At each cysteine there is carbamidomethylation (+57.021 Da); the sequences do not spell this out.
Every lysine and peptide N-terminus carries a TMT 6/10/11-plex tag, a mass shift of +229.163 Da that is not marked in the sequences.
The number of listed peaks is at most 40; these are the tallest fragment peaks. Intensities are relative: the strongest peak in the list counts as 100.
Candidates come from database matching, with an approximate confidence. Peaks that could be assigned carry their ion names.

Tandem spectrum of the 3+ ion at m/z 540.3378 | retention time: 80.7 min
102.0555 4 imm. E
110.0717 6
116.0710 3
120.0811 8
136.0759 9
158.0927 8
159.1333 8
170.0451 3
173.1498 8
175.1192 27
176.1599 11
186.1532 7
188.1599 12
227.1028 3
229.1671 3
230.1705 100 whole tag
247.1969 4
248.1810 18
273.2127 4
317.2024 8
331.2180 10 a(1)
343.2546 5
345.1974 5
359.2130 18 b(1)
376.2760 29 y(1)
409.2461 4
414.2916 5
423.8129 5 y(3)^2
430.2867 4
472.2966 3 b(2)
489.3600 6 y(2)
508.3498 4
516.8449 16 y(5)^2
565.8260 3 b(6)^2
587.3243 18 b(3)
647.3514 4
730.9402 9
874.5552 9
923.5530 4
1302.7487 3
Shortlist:
  ELDGEKLK	99%
PTMs: only the fixed ones | Monoisotopic mass: 1617.9910 Da | Precursor mass error: +0.3 ppm | Intensity explained: 51% | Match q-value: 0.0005 | From protein: Light harvesting protein (Lhcf75, R1EFU9) | Residues: 143-150 | Protein's organism: Emiliania huxleyi

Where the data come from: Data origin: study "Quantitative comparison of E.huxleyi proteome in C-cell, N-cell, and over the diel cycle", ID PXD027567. Sample species: Emiliania huxleyi. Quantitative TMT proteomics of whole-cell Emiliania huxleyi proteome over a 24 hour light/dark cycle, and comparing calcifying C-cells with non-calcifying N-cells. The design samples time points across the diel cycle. Enzyme: trypsin. Tandem mass spectra were obtained on Q Exactive HF by means of HCD fragmentation.